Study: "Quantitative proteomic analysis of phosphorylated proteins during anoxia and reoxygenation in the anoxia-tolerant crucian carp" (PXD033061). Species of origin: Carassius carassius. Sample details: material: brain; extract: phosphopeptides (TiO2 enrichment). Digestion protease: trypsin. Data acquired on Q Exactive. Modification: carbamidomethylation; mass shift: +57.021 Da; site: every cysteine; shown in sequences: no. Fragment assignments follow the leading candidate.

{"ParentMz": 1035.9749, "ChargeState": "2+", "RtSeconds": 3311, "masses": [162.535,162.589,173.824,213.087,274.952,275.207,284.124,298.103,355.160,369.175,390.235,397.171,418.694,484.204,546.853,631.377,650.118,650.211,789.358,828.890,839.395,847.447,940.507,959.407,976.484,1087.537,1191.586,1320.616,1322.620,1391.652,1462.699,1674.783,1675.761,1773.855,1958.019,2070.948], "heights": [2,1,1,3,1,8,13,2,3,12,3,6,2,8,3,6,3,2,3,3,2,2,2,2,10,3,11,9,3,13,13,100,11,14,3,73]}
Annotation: y2 +KK (275.207); y3 +D (390.235); y5 +QI (631.377); y7 +TD (847.447); y8 +E (976.484); y10 +SQ (1191.586); y11 +E (1320.616); y12 +A (1391.652); y13 +A (1462.699); y14²⁺ +D (789.358); y15 +P (1674.783); y16 +V (1773.855); b3 +[Gln->pyro-Glu]-QAD (298.103); b4 +V (397.171); y9-NH3 (1087.537); y15-H2O²⁺ (828.890); a4 (369.175); precursor (2070.948); internal PD (213.087); internal PDA (284.124); internal PDAA (355.160); internal PDAAE (484.204)
Peptide: [Gln->pyro-Glu]-QADVPDAAESQETDQIDKK [99%]
Chemical formula: C85H135N23O37; Mass error: -1.8 ppm; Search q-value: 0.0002; Neutral mass: 2069.935 Da